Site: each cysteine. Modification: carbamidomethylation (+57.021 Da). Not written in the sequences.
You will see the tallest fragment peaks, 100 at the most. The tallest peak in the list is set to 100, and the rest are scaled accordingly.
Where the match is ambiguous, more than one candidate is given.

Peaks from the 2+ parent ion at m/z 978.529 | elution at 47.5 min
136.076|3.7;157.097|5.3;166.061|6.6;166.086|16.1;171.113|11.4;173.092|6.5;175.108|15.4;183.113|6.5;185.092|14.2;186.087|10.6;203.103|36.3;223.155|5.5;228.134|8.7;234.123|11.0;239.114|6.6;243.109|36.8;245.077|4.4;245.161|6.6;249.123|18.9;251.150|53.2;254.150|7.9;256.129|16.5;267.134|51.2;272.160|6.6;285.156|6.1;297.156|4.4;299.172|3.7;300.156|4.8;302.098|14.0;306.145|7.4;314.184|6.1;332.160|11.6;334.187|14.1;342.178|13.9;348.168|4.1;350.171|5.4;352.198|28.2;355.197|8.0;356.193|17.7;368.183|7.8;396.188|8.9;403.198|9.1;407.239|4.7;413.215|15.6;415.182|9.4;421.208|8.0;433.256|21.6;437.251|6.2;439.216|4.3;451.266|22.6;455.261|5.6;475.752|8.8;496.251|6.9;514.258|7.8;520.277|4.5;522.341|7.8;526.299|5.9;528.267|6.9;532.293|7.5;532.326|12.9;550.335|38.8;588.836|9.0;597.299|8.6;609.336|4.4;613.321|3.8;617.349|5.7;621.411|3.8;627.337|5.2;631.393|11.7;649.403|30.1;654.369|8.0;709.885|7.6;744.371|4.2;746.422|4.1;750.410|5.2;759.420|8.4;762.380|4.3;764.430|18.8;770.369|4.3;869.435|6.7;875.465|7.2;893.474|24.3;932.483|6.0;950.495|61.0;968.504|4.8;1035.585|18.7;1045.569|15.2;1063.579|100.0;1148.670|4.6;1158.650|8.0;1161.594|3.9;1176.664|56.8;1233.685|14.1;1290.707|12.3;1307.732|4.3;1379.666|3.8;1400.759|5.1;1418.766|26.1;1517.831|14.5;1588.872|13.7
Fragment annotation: [(166.086, "y(1)"), (267.134, "y(2)"), (368.183, "y(3)"), (439.216, "y(4)"), (251.150, "b(2)"), (352.198, "b(3)"), (451.266, "b(4)"), (550.335, "b(5)"), (649.403, "b(6)"), (764.430, "b(7)"), (893.474, "b(8)"), (950.495, "b(9)"), (475.752, "b(9)++"), (1063.579, "b(10)"), (532.293, "b(10)++"), (1176.664, "b(11)"), (588.836, "b(11)++"), (1233.685, "b(12)"), (617.349, "b(12)++"), (1290.707, "b(13)"), (1418.766, "b(14)"), (709.885, "b(14)++"), (1517.831, "b(15)"), (759.420, "b(15)++"), (1588.872, "b(16)"), (249.123, "y(2)-H2O"), (350.171, "y(3)-H2O"), (421.208, "y(4)-H2O"), (520.277, "y(5)-H2O"), (762.380, "y(8)-H2O"), (334.187, "b(3)-H2O"), (433.256, "b(4)-H2O"), (532.326, "b(5)-H2O"), (631.393, "b(6)-H2O"), (746.422, "b(7)-H2O"), (875.465, "b(8)-H2O"), (932.483, "b(9)-H2O"), (1045.569, "b(10)-H2O"), (1158.650, "b(11)-H2O"), (1400.759, "b(14)-H2O"), (750.410, "b(15)-H2O++"), (223.155, "a(2)"), (522.341, "a(5)"), (621.411, "a(6)"), (1035.585, "a(10)"), (1148.670, "a(11)"), (171.113, "GL internal"), (173.092, "AT internal"), (175.108, "TT-CO internal"), (185.092, "TT-H2O internal"), (186.087, "GQ internal"), (203.103, "TT internal"), (228.134, "QV internal"), (239.114, "HT internal"), (243.109, "GGQ internal"), (245.077, "DE internal"), (254.150, "VAT-H2O internal"), (272.160, "VAT internal"), (285.156, "GQV internal"), (299.172, "QVA internal"), (300.156, "EGL internal"), (302.098, "DEG internal"), (342.178, "GGQV internal"), (356.193, "IGGQ internal"), (415.182, "DEGL internal"), (437.251, "HTVV internal")]
ID: LHTVVVDEGLIGGQVATTF
Confidence: 99%
Modified residues: none
Chemical formula: C88H142N22O28
Theoretical neutral mass: 1955.0364 Da
Backbone bonds with an ion: 17 of 18
Source protein: Thioredoxin reductase (Cthe_1946, A3DGT5)
Protein positions: 146-164
Species: Acetivibrio thermocellus

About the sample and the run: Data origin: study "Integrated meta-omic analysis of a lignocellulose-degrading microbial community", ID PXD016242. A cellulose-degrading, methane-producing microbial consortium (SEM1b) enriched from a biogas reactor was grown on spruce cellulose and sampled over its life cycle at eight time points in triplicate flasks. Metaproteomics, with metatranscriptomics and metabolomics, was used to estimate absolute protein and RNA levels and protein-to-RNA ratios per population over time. The sample: organism: SEM1b microbial consortium (Ruminiclostridium thermocellum, Coprothermobacter proteolyticus, Methanothermobacter thermautotrophicus and others); material: cells from culture; medium: spruce cellulose medium; time: 38 h. The enzyme used for digestion was trypsin. Fragmentation: HCD; instrument: Q Exactive.